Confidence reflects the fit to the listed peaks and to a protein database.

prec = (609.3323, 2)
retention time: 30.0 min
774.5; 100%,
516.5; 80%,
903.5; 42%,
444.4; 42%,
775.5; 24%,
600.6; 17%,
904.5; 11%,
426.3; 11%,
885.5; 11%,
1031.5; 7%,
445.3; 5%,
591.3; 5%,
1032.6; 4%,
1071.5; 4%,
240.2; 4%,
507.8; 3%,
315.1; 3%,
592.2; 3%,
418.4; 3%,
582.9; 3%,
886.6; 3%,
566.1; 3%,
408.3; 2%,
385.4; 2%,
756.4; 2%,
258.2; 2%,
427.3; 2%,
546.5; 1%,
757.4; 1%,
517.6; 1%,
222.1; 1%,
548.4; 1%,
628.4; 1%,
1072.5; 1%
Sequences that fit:
* SVKEPMQTGIK - secure
Modifications: none; Error: +1.2 ppm; Share of listed intensity explained: 91%; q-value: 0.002; Specificity: one end was not made by the enzyme
Identified fragments: 315.1 [b3] | 418.4 [y4] | 426.3 [b4-H2O] | 444.4 [b4] | 445.3 [b4 iso1] | 516.5 [y9++] | 566.1 [y10++] | 600.6 [prec-H2O++] | 756.4 [y7-H2O] | 774.5 [y7] | 775.5 [y7 iso1] | 885.5 [y8-H2O] | 903.5 [y8] | 904.5 [y8 iso1] | 1031.5 [y9] | 1032.6 [y9 iso1] | 1071.5 [b10] | 1072.5 [b10 iso1]

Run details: Sample organism: Magallana gigas. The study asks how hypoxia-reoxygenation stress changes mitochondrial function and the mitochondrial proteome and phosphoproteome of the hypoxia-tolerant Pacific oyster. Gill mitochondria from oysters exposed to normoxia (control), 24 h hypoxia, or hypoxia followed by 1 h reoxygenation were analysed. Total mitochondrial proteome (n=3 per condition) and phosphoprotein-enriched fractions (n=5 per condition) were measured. Conditions of this sample: material: gill mitochondria. Enzymatic digestion was performed using trypsin. Fragmentation technique: CID. Fragments were measured at unit resolution, so match them within 0.5 m/z.